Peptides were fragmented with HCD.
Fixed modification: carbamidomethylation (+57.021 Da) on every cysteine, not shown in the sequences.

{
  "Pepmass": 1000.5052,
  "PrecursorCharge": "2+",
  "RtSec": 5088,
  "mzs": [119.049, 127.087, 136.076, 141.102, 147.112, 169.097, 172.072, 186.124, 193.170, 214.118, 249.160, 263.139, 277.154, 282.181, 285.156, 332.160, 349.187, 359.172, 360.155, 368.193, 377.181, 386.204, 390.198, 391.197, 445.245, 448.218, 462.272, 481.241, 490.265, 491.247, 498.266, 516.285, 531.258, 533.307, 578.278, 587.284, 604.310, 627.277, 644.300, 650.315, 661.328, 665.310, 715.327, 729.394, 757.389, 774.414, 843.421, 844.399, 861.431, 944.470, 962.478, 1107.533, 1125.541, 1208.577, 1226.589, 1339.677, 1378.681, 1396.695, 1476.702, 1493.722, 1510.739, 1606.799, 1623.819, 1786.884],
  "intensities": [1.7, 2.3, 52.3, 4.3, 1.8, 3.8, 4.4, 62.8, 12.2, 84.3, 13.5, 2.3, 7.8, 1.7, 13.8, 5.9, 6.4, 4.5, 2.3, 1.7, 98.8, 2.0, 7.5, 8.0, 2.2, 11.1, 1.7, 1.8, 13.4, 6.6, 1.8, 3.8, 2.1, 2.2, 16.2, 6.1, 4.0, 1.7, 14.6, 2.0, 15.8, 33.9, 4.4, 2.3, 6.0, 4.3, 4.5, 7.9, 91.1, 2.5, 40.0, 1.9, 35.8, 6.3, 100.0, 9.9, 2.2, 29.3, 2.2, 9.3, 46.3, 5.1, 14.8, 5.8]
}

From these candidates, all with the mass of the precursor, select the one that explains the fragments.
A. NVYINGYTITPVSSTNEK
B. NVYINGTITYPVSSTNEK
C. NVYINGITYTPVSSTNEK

C, sequence NVYINGITYTPVSSTNEK. b and y ions with a match: 17 for A, 17 for B and 20 for C.

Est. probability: 99%
Ion assignments: y1 = 147.112; y3 = 390.198; y4 = 491.247; y5 = 578.278; y6 = 665.310; y8 = 861.431; y9 = 962.478; y10 = 1125.541; y11 = 1226.589; y12 = 1339.677; y13 = 1396.695; y14 = 1510.739; y15 = 1623.819; y16 = 1786.884; b2 = 214.118; b3 = 377.181; b4 = 490.265; b5 = 604.310; b6 = 661.328; b7 = 774.414; y8-H2O = 843.421; y8-NH3 = 844.399; y9-H2O = 944.470; y10-H2O = 1107.533; y11-H2O = 1208.577; y13-H2O = 1378.681; y14-NH3 = 1493.722; y15-NH3 = 1606.799; b3-H2O = 359.172; b3-NH3 = 360.155; b5-NH3 = 587.284; b6-NH3 = 644.300; b7-NH3 = 757.389; a2 = 186.124; a3 = 349.187; a4 = 462.272; internal NG = 172.072; internal YI-CO = 249.160; internal VY = 263.139; internal YI = 277.154; internal ING = 285.156; internal NGIT = 386.204; internal YIN = 391.197; internal YING = 448.218; imm(Y) = 136.076